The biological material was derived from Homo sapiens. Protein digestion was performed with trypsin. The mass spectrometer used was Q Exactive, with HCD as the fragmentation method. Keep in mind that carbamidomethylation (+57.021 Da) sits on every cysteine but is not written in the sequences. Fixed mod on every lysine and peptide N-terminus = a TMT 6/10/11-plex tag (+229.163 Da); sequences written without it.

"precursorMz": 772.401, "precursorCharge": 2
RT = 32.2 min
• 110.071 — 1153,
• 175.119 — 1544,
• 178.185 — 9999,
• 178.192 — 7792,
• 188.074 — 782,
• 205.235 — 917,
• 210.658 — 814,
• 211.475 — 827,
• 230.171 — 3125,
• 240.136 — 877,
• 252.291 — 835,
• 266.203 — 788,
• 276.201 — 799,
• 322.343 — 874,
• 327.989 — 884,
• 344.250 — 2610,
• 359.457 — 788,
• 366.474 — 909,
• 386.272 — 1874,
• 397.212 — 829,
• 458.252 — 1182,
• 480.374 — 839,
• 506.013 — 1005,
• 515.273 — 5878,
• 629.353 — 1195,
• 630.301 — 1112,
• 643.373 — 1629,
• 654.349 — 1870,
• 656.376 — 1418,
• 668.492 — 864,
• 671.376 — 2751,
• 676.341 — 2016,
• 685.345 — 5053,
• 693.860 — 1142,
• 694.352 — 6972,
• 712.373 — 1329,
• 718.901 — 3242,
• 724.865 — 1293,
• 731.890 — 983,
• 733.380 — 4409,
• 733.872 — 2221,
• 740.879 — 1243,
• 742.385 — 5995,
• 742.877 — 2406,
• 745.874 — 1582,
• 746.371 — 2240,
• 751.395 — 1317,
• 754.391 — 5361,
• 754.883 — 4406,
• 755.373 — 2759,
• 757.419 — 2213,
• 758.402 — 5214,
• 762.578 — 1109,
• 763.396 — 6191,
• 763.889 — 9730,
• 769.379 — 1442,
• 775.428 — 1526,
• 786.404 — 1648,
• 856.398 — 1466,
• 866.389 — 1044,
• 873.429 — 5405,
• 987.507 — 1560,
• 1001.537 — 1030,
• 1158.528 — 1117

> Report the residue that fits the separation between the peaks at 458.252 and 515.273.
Subtraction gives 57.021, which matches the residue mass of glycine (G) (57.021).

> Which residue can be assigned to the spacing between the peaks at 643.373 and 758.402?
It works out to 115.029, which fits aspartate (D) (residue mass 115.027).

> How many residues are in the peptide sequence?
It has 11 residues.

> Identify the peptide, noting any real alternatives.
RGAEDDRGPWR (99%)

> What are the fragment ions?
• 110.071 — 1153 unassigned,
• 175.119 — 1544 y_1,
• 178.185 — 9999 unassigned,
• 178.192 — 7792 unassigned,
• 188.074 — 782 unassigned,
• 205.235 — 917 unassigned,
• 210.658 — 814 unassigned,
• 211.475 — 827 unassigned,
• 230.171 — 3125 whole tag,
• 240.136 — 877 unassigned,
• 252.291 — 835 unassigned,
• 266.203 — 788 unassigned,
• 276.201 — 799 unassigned,
• 322.343 — 874 unassigned,
• 327.989 — 884 unassigned,
• 344.250 — 2610 unassigned,
• 359.457 — 788 unassigned,
• 366.474 — 909 unassigned,
• 386.272 — 1874 b_1,
• 397.212 — 829 unassigned,
• 458.252 — 1182 y_3,
• 480.374 — 839 unassigned,
• 506.013 — 1005 unassigned,
• 515.273 — 5878 y_4,
• 629.353 — 1195 unassigned,
• 630.301 — 1112 unassigned,
• 643.373 — 1629 b_4,
• 654.349 — 1870 y_5-NH3,
• 656.376 — 1418 unassigned,
• 668.492 — 864 unassigned,
• 671.376 — 2751 y_5,
• 676.341 — 2016 b_10-H2O++,
• 685.345 — 5053 b_10++,
• 693.860 — 1142 unassigned,
• 694.352 — 6972 unassigned,
• 712.373 — 1329 unassigned,
• 718.901 — 3242 unassigned,
• 724.865 — 1293 unassigned,
• 731.890 — 983 unassigned,
• 733.380 — 4409 unassigned,
• 733.872 — 2221 unassigned,
• 740.879 — 1243 unassigned,
• 742.385 — 5995 unassigned,
• 742.877 — 2406 unassigned,
• 745.874 — 1582 unassigned,
• 746.371 — 2240 unassigned,
• 751.395 — 1317 unassigned,
• 754.391 — 5361 unassigned,
• 754.883 — 4406 unassigned,
• 755.373 — 2759 unassigned,
• 757.419 — 2213 unassigned,
• 758.402 — 5214 b_5,
• 762.578 — 1109 unassigned,
• 763.396 — 6191 prec-H2O++,
• 763.889 — 9730 prec-NH3++,
• 769.379 — 1442 y_6-NH3,
• 775.428 — 1526 unassigned,
• 786.404 — 1648 y_6,
• 856.398 — 1466 b_6-NH3,
• 866.389 — 1044 unassigned,
• 873.429 — 5405 b_6,
• 987.507 — 1560 unassigned,
• 1001.537 — 1030 unassigned,
• 1158.528 — 1117 y_10

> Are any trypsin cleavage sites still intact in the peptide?
Total missed: 2 (after R1 and R7).

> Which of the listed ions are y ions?
y1, y3, y4, y5, y6 and y10.

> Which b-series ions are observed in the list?
b1, b4, b5, b6 and b10.